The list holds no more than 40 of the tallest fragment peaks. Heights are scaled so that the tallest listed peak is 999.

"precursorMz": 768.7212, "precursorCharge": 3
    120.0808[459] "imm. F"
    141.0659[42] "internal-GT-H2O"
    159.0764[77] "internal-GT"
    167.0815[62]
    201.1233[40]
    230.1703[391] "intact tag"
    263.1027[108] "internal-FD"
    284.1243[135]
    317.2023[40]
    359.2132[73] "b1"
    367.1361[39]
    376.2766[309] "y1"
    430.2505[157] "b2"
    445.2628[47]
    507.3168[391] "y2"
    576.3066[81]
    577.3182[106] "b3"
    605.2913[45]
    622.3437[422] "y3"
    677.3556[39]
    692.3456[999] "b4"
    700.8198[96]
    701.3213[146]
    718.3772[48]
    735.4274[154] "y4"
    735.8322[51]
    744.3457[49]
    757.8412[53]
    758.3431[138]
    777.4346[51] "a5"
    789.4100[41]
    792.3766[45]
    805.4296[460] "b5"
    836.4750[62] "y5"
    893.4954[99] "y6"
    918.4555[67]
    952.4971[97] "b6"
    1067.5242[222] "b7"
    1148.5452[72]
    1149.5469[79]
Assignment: (tmt)-EAFDLFDADGTGTIDMK(tmt) 0.99
Chemical formula: C96[13C]8H160N20[15N]2O34S
Calculated monoisotopic mass: 2303.1397 Da
Bonds covered: 13 of 16
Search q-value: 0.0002
Organism: Rattus norvegicus
Order not shown by the fragments: A8-T11

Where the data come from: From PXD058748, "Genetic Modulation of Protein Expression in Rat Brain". Organism: Rattus norvegicus. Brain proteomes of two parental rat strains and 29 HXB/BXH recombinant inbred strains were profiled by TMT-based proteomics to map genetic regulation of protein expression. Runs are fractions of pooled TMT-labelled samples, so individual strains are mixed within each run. Experimental condition: material: whole brain. Digestion was done with trypsin. The measurements used Orbitrap Fusion as the mass spectrometer and HCD for fragmentation.